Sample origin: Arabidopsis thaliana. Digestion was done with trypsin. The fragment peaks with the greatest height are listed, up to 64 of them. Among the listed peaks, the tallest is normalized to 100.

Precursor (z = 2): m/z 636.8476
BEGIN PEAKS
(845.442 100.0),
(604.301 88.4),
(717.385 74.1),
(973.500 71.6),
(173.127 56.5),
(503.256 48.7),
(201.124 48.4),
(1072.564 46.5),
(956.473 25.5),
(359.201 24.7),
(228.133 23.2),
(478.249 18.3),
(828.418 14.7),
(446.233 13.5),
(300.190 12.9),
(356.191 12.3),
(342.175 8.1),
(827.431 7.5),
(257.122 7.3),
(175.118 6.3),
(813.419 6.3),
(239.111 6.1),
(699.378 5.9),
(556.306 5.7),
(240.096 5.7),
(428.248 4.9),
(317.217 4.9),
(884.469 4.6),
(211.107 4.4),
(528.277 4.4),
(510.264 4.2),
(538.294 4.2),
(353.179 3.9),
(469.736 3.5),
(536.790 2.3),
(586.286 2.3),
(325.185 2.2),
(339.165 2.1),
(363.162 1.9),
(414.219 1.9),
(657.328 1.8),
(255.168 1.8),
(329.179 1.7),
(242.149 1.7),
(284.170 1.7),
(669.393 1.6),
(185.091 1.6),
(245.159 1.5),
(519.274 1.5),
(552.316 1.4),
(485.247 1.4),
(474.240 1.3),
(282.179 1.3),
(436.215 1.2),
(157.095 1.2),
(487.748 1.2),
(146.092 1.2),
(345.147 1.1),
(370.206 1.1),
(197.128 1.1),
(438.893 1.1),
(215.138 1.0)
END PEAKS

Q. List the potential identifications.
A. SIVQQLTGSPSR (0.99)

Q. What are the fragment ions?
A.
mz,ion
845.442,y8+
604.301,y6+
717.385,y7+
973.500,y9+
173.127,a2+
503.256,y5+
201.124,b2+
1072.564,y10+
956.473,y9-NH3+
359.201,y3+
228.133,internal VQ
478.249,y9-H2O++
828.418,y8-NH3+
446.233,y4+
300.190,b3+
356.191,internal VQQ
342.175,y3-NH3+
827.431,y8-H2O+
257.122,internal QQ
175.118,y1+
699.378,y7-H2O+
556.306,b5+
428.248,b4+
528.277,y10-NH3++
538.294,b5-H2O+
536.790,y10++
586.286,y6-H2O+
414.219,y8-H2O++
242.149,internal QL
669.393,b6+
185.091,internal SP
485.247,y5-H2O+
282.179,b3-H2O+
157.095,internal SP-CO
370.206,internal QQL
197.128,internal LT-H2O
215.138,internal LT

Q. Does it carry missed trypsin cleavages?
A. The peptide contains none.

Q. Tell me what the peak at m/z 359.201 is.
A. The ion y3+ gives the peak at m/z 359.201; it corresponds to the last 3 residues (PSR), charge 1+.